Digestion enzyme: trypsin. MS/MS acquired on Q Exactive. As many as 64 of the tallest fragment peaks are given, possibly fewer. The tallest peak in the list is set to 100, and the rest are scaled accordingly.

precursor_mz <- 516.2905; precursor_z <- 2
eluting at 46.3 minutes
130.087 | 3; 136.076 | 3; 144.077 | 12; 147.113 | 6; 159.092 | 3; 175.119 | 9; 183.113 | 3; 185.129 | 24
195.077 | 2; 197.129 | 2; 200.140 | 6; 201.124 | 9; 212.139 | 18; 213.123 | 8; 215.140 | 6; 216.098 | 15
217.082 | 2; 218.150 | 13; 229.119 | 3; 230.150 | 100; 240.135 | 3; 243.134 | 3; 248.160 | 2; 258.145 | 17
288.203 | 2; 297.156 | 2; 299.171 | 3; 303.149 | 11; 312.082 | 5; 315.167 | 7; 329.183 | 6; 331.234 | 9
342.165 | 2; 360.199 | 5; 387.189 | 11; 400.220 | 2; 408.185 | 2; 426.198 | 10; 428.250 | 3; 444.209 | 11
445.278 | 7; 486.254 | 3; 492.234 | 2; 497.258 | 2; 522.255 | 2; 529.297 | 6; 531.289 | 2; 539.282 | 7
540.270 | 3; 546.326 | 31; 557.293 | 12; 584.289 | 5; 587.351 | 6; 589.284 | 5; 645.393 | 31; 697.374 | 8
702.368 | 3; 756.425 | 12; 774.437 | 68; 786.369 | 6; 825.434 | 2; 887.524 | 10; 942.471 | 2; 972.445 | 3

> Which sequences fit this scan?
(cam)-SLEVTNIAK
Estimated confidence: 85%
Other contenders: something else, 15%

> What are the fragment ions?
230.150 -> a2 | 774.437 -> y7 | 546.326 -> y5 | 645.393 -> y6 | 185.129 -> int IA | 258.145 -> b2 | 216.098 -> int TN | 218.150 -> y2 | 756.425 -> y7-H2O | 444.209 -> int EVTN | 387.189 -> b3 | 887.524 -> y8 | 201.124 -> y2-NH3 | 331.234 -> y3 | 315.167 -> int VTN | 445.278 -> y4 | 200.140 -> y2-H2O | 147.113 -> y1 | 329.183 -> int TNI | 529.297 -> y5-NH3 | 215.140 -> int LE-CO | 240.135 -> b2-H2O | 428.250 -> y4-NH3 | 486.254 -> b4 | 130.087 -> y1-NH3 | 229.119 -> int EV | 243.134 -> int LE | 299.171 -> int NIA | 400.220 -> int TNIA | 297.156 -> int VTN-H2O

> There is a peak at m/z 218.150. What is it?
m/z 218.150 is due to y2, that is, the last 2 residues (AK), charge 1+.